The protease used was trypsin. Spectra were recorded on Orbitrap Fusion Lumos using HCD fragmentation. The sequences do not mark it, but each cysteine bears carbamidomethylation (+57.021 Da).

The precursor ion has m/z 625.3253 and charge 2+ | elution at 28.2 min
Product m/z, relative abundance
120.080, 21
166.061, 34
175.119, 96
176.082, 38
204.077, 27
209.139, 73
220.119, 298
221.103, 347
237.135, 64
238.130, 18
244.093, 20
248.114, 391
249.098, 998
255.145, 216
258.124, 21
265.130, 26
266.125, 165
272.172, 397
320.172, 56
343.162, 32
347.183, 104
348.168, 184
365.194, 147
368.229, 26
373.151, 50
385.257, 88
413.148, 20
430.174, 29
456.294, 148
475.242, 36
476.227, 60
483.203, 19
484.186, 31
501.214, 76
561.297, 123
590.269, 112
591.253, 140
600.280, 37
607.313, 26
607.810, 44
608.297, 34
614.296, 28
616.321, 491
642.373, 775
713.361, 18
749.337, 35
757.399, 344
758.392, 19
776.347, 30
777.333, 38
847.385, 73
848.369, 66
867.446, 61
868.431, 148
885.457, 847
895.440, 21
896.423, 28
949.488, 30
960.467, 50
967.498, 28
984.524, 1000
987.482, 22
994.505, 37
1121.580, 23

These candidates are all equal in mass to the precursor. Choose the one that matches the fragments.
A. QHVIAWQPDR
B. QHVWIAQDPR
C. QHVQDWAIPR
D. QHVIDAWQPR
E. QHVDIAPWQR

QHVQDWAIPR, option C.

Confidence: secure, 99%
Fragment annotation: y1 (175.119); y2 (272.172); y3 (385.257); y4 (456.294); y5 (642.373); y6 (757.399); y7 (885.457); y8 (984.524); y9 (1121.580); y9++ (561.297); b2 (266.125); b3 (365.194); y2-NH3 (255.145); y3-NH3 (368.229); y7-H2O (867.446); y7-NH3 (868.431); y8-NH3 (967.498); b2-H2O (248.114); b2-NH3 (249.098); b3-H2O (347.183); b3-NH3 (348.168); b4-H2O (475.242); b4-NH3 (476.227); b5-H2O (590.269); b5-NH3 (591.253); b6-H2O (776.347); b6-NH3 (777.333); b7-H2O (847.385); b7-NH3 (848.369); b8-H2O (960.467); a2 (238.130); p-H2O++ (616.321); internal HV-CO (209.139); internal HV (237.135); internal QD (244.093); internal WA (258.124); internal VQD (343.162); internal DWA (373.151); internal QDW (430.174)